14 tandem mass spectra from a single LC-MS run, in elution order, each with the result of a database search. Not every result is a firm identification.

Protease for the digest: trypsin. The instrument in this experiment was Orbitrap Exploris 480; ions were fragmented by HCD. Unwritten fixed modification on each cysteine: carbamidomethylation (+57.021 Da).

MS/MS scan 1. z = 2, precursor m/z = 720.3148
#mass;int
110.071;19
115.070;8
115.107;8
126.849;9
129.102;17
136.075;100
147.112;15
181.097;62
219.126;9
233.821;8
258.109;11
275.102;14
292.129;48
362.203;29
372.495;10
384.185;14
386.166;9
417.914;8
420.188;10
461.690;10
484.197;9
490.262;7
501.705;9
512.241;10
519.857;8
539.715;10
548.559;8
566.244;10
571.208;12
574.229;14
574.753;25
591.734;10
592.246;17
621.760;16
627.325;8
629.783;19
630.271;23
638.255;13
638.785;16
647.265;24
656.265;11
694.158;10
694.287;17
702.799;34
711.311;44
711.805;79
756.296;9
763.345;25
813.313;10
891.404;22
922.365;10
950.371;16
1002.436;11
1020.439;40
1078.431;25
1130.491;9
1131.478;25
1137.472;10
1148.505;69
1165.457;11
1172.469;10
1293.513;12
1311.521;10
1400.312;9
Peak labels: immonium H 110.071; y1-H2O 129.102; immonium Y 136.075; y1 147.112; b2-NH3 275.102; b2 292.129; y3 362.203; b3 420.188; y4 490.262; b9++ 539.715; y10-NH3++ 566.244; b4 571.208; b10-H2O++ 574.229; y10++ 574.753; y5 627.325; y11-H2O++ 629.783; y11-NH3++ 630.271; b11-H2O++ 638.255; y11++ 638.785; b11++ 647.265; prec-H2O++ 711.311; prec-NH3++ 711.805; b6 756.296; b7 813.313; b8 950.371; y9-H2O 1002.436; y9 1020.439; b9 1078.431; y10-H2O 1130.491; y10-NH3 1131.478; a10 1137.472; y10 1148.505; b10 1165.457; b11 1293.513
Assignment: YQQEQGGHQSQK plus a sodium ion in place of a proton (+21.982 Da), site not determined [0.90]
Species: Glycine max

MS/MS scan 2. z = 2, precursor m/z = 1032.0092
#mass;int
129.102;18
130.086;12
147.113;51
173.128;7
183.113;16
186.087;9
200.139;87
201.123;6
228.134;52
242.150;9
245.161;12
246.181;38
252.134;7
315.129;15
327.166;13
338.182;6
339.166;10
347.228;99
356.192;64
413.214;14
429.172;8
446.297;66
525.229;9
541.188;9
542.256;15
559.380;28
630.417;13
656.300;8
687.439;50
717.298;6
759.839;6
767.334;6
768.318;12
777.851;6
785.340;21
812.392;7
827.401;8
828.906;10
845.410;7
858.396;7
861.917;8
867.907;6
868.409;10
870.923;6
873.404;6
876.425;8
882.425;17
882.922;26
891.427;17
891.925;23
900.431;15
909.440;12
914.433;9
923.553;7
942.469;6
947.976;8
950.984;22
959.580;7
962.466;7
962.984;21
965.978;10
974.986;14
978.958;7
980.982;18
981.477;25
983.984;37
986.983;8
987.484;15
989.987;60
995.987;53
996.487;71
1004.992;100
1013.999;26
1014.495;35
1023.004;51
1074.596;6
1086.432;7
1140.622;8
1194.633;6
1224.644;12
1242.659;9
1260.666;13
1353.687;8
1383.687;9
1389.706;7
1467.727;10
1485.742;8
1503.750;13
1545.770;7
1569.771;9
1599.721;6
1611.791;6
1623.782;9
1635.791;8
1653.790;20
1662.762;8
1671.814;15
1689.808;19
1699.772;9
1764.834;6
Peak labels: y1-H2O 129.102; y1-NH3 130.086; y1 147.113; internal VT-CO 173.128; internal VT-H2O 183.113; internal QG 186.087; a2 200.139; internal VT 201.123; b2 228.134; internal LQ 242.150; y2 246.181; internal QGE 315.129; b3-H2O 338.182; b3-NH3 339.166; y3 347.228; b3 356.192; b4 413.214; internal QGEN 429.172; y4 446.297; b5-NH3 525.229; b5 542.256; y5 559.380; y6 630.417; b6 656.300; y7 687.439; b12++ 717.298; b7-H2O 767.334; b7-NH3 768.318; b7 785.340; y15-H2O++ 845.410; y8-H2O 959.580; y17-H2O++ 965.978; y17++ 974.986; prec-H2O++ 1023.004; y9-H2O 1074.596; b10 1086.432; y11-H2O 1260.666; y12-H2O 1389.706; y13-H2O 1503.750; b14-H2O 1599.721; y15-H2O 1689.808; b15-NH3 1699.772
Assignment: NLQGENEGEDK(hex)GAIVTVK [0.90]
Calculated mass: 2062.0066 Da | Species: Glycine max

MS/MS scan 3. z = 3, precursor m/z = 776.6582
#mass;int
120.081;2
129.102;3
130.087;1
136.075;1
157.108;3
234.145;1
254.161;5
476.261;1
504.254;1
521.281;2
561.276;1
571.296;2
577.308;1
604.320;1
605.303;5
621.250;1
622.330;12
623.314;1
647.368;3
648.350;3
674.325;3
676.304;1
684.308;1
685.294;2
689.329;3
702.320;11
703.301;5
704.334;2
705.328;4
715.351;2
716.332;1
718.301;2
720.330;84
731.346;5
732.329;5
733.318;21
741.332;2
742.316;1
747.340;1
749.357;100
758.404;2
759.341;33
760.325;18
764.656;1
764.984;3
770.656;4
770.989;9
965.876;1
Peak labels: immonium F 120.081; y1-H2O 129.102; y1-NH3 130.087; y2 234.145; prec-H2O+++ 770.656; prec-NH3+++ 770.989; b18-NH3++ 965.876
Assignment: QGQHQQEEEEEGGSVLSGFSK + a calcium ion in place of two protons (+37.947 Da) (site open) [0.40]

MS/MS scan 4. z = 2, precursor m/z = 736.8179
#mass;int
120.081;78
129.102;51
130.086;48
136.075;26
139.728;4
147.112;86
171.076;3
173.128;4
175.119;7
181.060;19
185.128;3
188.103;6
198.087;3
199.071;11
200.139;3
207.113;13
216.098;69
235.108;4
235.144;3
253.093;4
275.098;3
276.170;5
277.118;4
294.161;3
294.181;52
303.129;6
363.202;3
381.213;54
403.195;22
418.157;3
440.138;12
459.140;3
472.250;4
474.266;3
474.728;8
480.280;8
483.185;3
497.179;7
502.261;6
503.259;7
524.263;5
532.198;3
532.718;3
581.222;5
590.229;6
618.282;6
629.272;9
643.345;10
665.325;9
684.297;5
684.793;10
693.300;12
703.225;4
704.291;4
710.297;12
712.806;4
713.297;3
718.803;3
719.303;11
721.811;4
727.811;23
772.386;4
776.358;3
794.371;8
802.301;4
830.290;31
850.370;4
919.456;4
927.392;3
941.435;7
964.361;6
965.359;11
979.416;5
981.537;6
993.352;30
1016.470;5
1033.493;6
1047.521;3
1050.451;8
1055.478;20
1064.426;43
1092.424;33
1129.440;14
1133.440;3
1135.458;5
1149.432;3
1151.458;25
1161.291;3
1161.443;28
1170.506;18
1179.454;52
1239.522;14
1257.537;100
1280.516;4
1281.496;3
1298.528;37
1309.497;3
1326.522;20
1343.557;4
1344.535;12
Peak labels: immonium F 120.081; y1-H2O 129.102; y1-NH3 130.086; immonium Y 136.075; y1 147.112; a2 188.103; b2-H2O 198.087; b2-NH3 199.071; internal SF-CO 207.113; b2 216.098; internal SF 235.108; y2-H2O 276.170; y2 294.181; b3 303.129; y3-H2O 363.202; y3 381.213; b4 418.157; y4 480.280; b5 532.198; y10++ 629.272; y5 643.345; y11-H2O++ 684.297; y11-NH3++ 684.793; y11++ 693.300; prec-H2O++ 727.811; y6-H2O 776.358; y6 794.371; a7 802.301; b7 830.290; y7 941.435; a8 965.359; b8 993.352; y8 1055.478; a9 1064.426; b9 1092.424; a10 1151.458; b10-H2O 1161.443; y9 1170.506; b10 1179.454; y10-H2O 1239.522; y10 1257.537; a11 1298.528; b11-NH3 1309.497; b11 1326.522
Assignment: SQSDNFEYVSFK and a sodium ion in place of a proton (+21.982 Da), position not fixed by the fragments [0.90]

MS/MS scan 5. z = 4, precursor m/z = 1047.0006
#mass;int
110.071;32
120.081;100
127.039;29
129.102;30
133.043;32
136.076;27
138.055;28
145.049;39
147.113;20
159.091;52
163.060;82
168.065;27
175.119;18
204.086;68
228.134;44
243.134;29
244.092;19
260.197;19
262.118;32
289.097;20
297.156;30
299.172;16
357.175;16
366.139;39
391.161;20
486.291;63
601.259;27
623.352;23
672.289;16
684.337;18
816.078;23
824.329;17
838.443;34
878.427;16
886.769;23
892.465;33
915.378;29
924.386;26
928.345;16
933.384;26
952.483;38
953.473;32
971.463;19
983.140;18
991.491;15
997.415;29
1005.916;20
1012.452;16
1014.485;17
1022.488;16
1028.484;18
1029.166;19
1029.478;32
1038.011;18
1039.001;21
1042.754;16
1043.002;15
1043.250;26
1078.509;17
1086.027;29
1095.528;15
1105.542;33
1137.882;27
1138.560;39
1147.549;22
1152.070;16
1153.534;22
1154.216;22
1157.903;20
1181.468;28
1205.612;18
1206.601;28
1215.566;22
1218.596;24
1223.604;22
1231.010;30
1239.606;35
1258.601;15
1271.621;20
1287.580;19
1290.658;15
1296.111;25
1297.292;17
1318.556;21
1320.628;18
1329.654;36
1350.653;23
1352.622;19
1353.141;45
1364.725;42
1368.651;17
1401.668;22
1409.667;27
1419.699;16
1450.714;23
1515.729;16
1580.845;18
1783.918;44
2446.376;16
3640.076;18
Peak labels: immonium H 110.071; y1-H2O 129.102; immonium C(cam) 133.043; y1 147.113; immonium W 159.091; b2 228.134; internal EGG 244.092; y2 260.197; internal LNA 299.172; b3 357.175; y4 486.291; y5 623.352; y21+++ 816.078; y7 838.443; y23+++ 886.769; y8 952.483; y27+++ 1029.166; prec-NH3++++ 1042.754; prec-NH3++++ iso1 1043.002; prec-NH3++++ iso2 1043.250; b28+++ 1078.509; y9 1138.560; y21++ 1223.604; y10 1239.606; b23-NH3++ 1287.580; b23++ 1296.111; y23-H2O++ 1320.628; y23++ 1329.654; y11-H2O 1350.653; b24++ 1352.622; y11 1368.651; y25++ 1450.714; b27-NH3++ 1515.729
Assignment: LNECQLN(deam)NLNALEPDHRVESEGGLIQ(deam)TWNSQHPELK [0.30] or LNECQLNN(deam)LNALEPDHRVESEGGLIQ(deam)TWNSQHPELK [0.25] or LNECQLNNLN(deam)ALEPDHRVESEGGLIQ(deam)TWNSQHPELK [0.20] or LNECQ(deam)LNNLNALEPDHRVESEGGLIQ(deam)TWNSQHPELK [0.10]
Localization is not certain.
Species: Glycine max

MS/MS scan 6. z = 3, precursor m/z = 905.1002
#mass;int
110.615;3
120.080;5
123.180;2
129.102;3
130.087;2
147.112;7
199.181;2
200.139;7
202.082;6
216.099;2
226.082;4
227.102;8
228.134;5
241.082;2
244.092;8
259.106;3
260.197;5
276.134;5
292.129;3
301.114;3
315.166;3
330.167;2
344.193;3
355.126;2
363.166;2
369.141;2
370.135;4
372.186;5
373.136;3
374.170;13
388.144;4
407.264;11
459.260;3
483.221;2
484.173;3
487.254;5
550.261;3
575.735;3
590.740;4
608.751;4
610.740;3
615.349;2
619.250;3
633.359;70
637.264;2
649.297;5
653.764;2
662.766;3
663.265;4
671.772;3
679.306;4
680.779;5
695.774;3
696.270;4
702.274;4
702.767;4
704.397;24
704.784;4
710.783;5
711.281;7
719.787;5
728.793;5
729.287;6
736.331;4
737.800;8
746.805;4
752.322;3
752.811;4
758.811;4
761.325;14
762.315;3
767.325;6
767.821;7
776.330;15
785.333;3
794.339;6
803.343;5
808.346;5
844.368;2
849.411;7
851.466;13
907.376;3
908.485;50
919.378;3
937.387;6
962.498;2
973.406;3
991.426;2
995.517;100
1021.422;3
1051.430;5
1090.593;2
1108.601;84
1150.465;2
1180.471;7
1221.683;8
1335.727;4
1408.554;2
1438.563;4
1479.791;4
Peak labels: immonium F 120.080; y1-H2O 129.102; y1-NH3 130.087; y1 147.112; internal NI-CO 200.139; internal SN 202.082; internal EN-CO 216.099; internal EN-H2O 226.082; internal PE 227.102; internal NI 228.134; internal EN 244.092; y2 260.197; internal GFA 276.134; internal SGF 292.129; internal NEG 301.114; internal SNI 315.166; b2-H2O 330.167; internal EEN-H2O 355.126; internal SGFA 363.166; internal GSNI 372.186; internal EEN 373.136; internal PEF 374.170; internal NEGS 388.144; y3 407.264; internal PEFL 487.254; b9-H2O++ 608.751; y5-H2O 615.349; y5 633.359; b10-H2O++ 637.264; b11-H2O++ 680.779; y6 704.397; b12-H2O++ 737.800; b12++ 746.805; b13-H2O++ 794.339; b13++ 803.343; b6-H2O 844.368; y7 851.466; y8 908.485; b7-H2O 973.406; b7 991.426; y9 995.517; y10-H2O 1090.593; y10 1108.601; y11 1221.683; y12 1335.727; y14 1479.791
Assignment: GK(hex)QQEEENEGSNILSGFAPEFLK [0.90]
Calculated mass: 2712.2766 Da | Species: Glycine max

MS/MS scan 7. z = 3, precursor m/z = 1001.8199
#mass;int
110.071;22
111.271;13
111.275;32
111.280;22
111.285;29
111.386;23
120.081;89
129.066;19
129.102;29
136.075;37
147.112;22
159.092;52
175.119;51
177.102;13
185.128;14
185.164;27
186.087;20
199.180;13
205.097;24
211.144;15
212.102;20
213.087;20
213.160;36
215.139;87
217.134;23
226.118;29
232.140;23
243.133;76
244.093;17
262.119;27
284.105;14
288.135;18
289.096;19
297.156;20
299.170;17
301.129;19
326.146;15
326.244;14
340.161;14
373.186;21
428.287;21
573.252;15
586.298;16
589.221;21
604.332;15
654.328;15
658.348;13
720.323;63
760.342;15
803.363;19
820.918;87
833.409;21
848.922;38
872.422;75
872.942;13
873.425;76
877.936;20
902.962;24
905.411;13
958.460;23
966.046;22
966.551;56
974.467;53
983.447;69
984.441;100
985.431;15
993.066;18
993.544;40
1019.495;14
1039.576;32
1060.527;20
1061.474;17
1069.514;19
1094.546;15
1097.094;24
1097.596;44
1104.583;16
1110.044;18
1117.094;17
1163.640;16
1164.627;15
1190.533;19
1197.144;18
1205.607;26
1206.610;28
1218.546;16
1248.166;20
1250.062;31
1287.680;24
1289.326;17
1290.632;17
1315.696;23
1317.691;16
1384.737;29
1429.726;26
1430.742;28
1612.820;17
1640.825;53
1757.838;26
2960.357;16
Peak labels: immonium F 120.081; immonium W 159.092; y1 175.119; a2 215.139; b2 243.133; internal EGG 244.093; internal GGF 262.119; internal CAG 289.096; internal AGVA 299.170; internal NPN 326.146; internal PFQ 373.186; b6 573.252; y12++ 658.348; b7 720.323; y15++ 820.918; b8 833.409; y16++ 877.936; y12 1315.696; y13 1429.726; y15 1640.825
Assignment: IESEGGFIETWNPNNKPFQCAGVALS(-h2o)R [0.30]

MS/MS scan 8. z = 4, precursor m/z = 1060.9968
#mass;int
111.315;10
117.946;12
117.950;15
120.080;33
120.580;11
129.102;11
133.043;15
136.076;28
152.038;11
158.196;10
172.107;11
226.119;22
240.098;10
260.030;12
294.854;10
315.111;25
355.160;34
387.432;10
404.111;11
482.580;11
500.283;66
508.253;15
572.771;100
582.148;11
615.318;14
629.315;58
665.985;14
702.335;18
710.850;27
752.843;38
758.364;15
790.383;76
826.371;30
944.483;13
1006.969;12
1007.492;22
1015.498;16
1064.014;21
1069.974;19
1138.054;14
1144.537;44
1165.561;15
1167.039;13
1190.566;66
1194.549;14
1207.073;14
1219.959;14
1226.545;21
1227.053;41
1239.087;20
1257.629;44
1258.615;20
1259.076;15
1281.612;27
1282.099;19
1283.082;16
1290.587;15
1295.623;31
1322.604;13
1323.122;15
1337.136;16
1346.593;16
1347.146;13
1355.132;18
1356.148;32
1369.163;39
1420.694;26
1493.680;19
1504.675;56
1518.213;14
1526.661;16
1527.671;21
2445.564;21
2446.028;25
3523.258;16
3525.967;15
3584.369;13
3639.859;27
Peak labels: none made
Assignment: not identified

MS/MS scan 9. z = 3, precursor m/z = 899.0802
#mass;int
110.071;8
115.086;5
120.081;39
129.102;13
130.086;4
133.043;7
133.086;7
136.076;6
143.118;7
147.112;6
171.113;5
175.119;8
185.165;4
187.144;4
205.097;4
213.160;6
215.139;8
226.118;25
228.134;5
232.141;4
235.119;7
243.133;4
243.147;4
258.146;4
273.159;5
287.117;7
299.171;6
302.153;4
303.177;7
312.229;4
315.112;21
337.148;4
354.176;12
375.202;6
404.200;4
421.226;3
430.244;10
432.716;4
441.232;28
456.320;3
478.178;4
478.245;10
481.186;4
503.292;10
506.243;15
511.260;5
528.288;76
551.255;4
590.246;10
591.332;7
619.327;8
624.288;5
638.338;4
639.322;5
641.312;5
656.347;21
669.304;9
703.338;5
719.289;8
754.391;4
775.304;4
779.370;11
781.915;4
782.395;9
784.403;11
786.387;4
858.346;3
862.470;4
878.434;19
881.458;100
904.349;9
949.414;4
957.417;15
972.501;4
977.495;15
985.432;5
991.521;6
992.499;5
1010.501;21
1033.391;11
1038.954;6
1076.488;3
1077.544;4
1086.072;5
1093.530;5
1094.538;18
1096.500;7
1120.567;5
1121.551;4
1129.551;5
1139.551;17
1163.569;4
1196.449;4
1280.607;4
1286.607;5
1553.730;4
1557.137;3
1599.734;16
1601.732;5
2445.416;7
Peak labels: immonium F 120.081; immonium C(cam) 133.043; immonium Y 136.076; a2 143.118; b2 171.113; y1 175.119; internal FG 205.097; internal PQ 226.118; internal GMI 302.153; y2 303.177; internal PGC 315.112; internal PQQ 354.176; b4 375.202; y7-NH3++ 432.716; y7++ 441.232; internal YPGC 478.178; a5 478.245; b5 506.243; y4-NH3 511.260; y4 528.288; internal PS(fo)TFE 590.246; a6 591.332; b6 619.327; y5-NH3 639.322; y5 656.347; internal PS(fo)TFEE 719.289; a7 754.391; b7 782.395; y6 784.403; y7 881.458; y16++ 957.417; y8 1010.501; y17++ 1038.954; b10 1096.500; y9 1139.551; y10 1286.607; y13 1599.734
Assignment: GIFGMIYPGCPS(fo)TFEEPQQPQQR [0.45] or GIFGMIYPGCPST(fo)FEEPQQPQQR [0.40]
Localization is not certain.
Species: Glycine max

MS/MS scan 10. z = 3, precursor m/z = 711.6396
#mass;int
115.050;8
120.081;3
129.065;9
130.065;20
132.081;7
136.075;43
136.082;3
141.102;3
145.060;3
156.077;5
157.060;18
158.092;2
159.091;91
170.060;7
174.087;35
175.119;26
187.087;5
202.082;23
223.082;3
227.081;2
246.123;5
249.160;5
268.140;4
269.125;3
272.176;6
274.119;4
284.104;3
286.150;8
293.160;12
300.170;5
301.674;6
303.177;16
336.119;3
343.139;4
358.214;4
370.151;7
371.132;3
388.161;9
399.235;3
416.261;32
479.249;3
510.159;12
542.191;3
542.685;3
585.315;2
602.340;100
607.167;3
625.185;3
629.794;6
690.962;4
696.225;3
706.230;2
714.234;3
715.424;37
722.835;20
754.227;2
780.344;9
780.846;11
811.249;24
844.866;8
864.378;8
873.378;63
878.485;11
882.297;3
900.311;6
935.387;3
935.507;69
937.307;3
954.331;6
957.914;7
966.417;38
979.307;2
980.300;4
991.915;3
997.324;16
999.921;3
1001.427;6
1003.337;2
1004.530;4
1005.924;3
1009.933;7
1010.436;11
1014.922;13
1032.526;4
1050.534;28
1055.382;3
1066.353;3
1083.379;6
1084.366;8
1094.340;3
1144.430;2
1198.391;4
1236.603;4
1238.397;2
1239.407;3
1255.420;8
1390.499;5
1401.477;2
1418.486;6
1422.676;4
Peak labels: immonium Y 136.075; y1-NH3 158.092; immonium W 159.091; a2 174.087; y1 175.119; b2 202.082; internal SW-CO 246.123; internal IW-CO 272.176; internal SW 274.119; y2-NH3 286.150; y4-NH3++ 293.160; internal IW 300.170; y4++ 301.674; y2 303.177; internal DGY 336.119; y5++ 358.214; b3-H2O 370.151; b3-NH3 371.132; b3 388.161; y3-NH3 399.235; y3 416.261; internal WGED(na) 510.159; y4-NH3 585.315; y4 602.340; y5 715.424; y12++ 780.344; y12++ iso1 780.846; y13++ 844.866; y14-H2O++ 864.378; y14++ 873.378; y6 878.485; y7 935.507; b8-NH3 937.307; b8 954.331; y15++ 966.417; y16-NH3++ 1001.427; y16++ 1009.933; y16++ iso1 1010.436; y8-H2O 1032.526; y8 1050.534; a9 1055.382; b9-NH3 1066.353; b9 1083.379; b10 1198.391; y10 1236.603; b11-NH3 1238.397; b11-NH3 iso1 1239.407; b11 1255.420; a12 1390.499; b12 1418.486; y11 1422.676
Assignment: NSWGEDWGEDGYIWIQR and a sodium ion in place of a proton (+21.982 Da), position not fixed by the fragments [0.90]
Species: Glycine max

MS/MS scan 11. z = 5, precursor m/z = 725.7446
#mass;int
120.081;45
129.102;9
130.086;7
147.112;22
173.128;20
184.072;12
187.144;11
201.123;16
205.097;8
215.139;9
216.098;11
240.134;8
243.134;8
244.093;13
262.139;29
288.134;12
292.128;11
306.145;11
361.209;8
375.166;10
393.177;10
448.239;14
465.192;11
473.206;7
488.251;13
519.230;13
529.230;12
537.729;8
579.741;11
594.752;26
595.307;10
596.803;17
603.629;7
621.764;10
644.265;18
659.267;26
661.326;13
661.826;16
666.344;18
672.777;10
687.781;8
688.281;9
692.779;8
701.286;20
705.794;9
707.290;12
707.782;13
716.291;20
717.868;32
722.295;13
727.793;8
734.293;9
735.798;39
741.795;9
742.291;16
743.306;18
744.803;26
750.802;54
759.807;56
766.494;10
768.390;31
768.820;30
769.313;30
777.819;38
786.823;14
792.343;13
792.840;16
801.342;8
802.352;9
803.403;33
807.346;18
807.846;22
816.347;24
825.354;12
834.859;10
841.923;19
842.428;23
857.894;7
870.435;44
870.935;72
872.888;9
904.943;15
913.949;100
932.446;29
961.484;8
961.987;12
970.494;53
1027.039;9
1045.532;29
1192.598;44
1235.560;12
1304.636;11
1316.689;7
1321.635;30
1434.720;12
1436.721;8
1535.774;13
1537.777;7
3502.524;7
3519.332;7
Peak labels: immonium F 120.081; y1-H2O 129.102; y1-NH3 130.086; y1 147.112; internal SI-CO 173.128; internal TL-CO 187.144; internal SI 201.123; internal GF 205.097; internal TL 215.139; internal EN-CO 216.098; internal LE 243.134; internal EN 244.093; y2 262.139; internal GFT-H2O 288.134; internal SGF 292.128; internal GFT 306.145; y3 361.209; internal SGFT 393.177; y4 448.239; y5 595.307; y10++ 596.803; b9++ 621.764; y11++ 661.326; y11++ iso1 661.826; y6 666.344; b11-H2O++ 705.794; y12++ 717.868; b12++ 743.306; y13++ 768.390; b13-H2O++ 777.819; b13++ 786.823; y7 803.403; b14-NH3++ 834.859; y14++ 841.923; y14++ iso1 842.428; y15++ 870.435; y15++ iso1 870.935; y16-H2O++ 904.943; y16++ 913.949; y8 932.446; y17-H2O++ 961.484; y17-NH3++ 961.987; y17++ 970.494; y18++ 1027.039; y9 1045.532; y10 1192.598; y11 1321.635; y12 1434.720; y13 1535.774
Assignment: GK(hex)HQQEEENEGGSILSGFTLEFLEHAFSVDK [0.75]

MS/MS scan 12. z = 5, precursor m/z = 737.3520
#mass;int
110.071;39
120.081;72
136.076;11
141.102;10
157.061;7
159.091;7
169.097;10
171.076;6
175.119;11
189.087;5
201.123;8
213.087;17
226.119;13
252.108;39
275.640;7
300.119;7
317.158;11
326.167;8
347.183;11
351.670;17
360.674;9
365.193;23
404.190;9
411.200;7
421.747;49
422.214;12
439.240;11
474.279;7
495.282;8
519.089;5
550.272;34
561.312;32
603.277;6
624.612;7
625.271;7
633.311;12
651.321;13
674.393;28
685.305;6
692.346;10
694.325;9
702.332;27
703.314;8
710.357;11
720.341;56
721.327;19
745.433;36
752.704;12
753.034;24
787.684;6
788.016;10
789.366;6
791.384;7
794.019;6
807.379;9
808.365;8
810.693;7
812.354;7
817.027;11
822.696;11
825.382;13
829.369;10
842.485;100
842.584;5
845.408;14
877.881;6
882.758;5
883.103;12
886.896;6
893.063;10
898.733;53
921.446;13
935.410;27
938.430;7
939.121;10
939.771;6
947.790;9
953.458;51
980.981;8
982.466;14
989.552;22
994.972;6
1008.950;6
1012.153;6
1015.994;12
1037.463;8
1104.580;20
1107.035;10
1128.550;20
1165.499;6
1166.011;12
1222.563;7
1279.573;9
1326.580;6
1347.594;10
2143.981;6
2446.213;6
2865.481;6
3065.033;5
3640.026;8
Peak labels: immonium H 110.071; immonium F 120.081; immonium Y 136.076; internal PA-CO 141.102; immonium W 159.091; internal PA 169.097; internal TS-H2O 171.076; y1 175.119; internal TS 189.087; internal VT 201.123; internal PD 213.087; internal PQ 226.119; b2 252.108; b5++ 275.640; internal SPD 300.119; b6-H2O++ 317.158; b6++ 326.167; b3-H2O 347.183; b7-H2O++ 360.674; b3 365.193; b8-H2O++ 404.190; internal NPQA 411.200; y7++ 421.747; b4 422.214; y3 474.279; y8++ 495.282; b5 550.272; y4 561.312; internal PDIYN 603.277; b6-H2O 633.311; b6 651.321; y5 674.393; b7-H2O 720.341; b7-NH3 721.327; y6 745.433; b8-H2O 807.379; b8 825.382; y7 842.485; y8 989.552; y19++ 1015.994; b10 1037.463; y21++ 1128.550; b26++ 1347.594
Assignment: HNIGQTSSPDIYNPQAGSVTTATSLDFPALSWLR, carrying a calcium ion in place of two protons (+37.947 Da) at an undetermined site [0.40]

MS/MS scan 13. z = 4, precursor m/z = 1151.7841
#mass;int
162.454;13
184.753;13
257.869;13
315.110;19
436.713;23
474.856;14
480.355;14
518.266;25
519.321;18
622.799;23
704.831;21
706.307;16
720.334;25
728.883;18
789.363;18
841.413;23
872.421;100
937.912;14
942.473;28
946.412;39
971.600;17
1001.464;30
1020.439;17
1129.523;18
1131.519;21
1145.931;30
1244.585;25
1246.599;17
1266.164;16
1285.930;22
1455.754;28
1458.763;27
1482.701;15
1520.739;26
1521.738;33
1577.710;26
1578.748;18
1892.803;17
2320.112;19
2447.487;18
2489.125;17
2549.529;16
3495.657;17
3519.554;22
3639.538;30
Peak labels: internal PGC 315.110; y7++ 436.713; y4 518.266; b11++ 622.799; internal PSTYQE 706.307; b6 720.334; y13++ 789.363; y7 872.421; y16-NH3++ 937.912; y16++ 946.412; y8 1001.464; y9 1129.523; b10 1131.519; b11 1244.585; b13 1520.739; b13 iso1 1521.738; y13 1577.710
Assignment: RPSYTN(deam)GPQEIYIQQGNGIFGMIFPGCPSTYQEPQESQQR [0.85]
Calculated mass: 4603.1173 Da | Species: Glycine max

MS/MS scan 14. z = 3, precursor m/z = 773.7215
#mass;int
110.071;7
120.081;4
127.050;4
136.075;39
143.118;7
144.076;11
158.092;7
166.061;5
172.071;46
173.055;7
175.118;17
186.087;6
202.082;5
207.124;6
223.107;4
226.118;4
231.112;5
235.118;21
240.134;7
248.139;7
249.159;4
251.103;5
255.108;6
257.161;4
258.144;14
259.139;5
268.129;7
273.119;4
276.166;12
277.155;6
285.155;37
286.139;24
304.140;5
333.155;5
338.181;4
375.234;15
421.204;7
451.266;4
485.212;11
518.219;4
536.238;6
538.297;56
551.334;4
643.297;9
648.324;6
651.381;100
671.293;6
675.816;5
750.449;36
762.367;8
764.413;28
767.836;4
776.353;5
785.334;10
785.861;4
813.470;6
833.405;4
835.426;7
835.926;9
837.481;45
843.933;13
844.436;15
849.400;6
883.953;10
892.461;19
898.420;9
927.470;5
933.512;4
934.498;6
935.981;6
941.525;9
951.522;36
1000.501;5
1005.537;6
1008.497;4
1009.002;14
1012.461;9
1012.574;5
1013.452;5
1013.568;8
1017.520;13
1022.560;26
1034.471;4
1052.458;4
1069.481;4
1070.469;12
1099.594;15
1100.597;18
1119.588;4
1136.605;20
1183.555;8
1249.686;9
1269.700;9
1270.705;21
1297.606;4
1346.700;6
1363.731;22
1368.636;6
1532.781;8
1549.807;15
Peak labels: immonium H 110.071; immonium Y 136.075; y1-NH3 158.092; b2 173.055; y1 175.118; internal NA 186.087; internal NS 202.082; internal PH-CO 207.124; internal YS-CO 223.107; internal PH 235.118; internal IY-CO 249.159; internal YS 251.103; internal ANS-H2O 255.108; a3 258.144; y2-NH3 259.139; b3-H2O 268.129; internal ANS 273.119; y2 276.166; internal IY 277.155; b3 286.139; y3 375.234; internal GIYS 421.204; internal YSPH 485.212; b5-H2O 518.219; b5 536.238; y4 538.297; internal PHWNL 648.324; y5 651.381; b12-H2O++ 675.816; y6 750.449; internal PHWNLN 762.367; b14-H2O++ 776.353; y14-NH3++ 835.426; y14-NH3++ iso1 835.926; y7 837.481; y14++ 843.933; y14++ iso1 844.436; y15-NH3++ 883.953; y15++ 892.461; y16-NH3++ 927.470; y8-H2O 933.512; y8-NH3 934.498; y16++ 935.981; y8 951.522; y9-NH3 1005.537; y17-H2O++ 1008.497; y17-NH3++ 1009.002; y17++ 1017.520; y9 1022.560; b9-H2O 1052.458; b9 1070.469; y10 1136.605; b10 1183.555; y11 1249.686; y12-NH3 1346.700; y12 1363.731; b12 1368.636; y13-NH3 1532.781; y13 1549.807
Assignment: N(deam)GIYSPHWNLNANSVIYVTR [0.90]
Calculated mass: 2318.1444 Da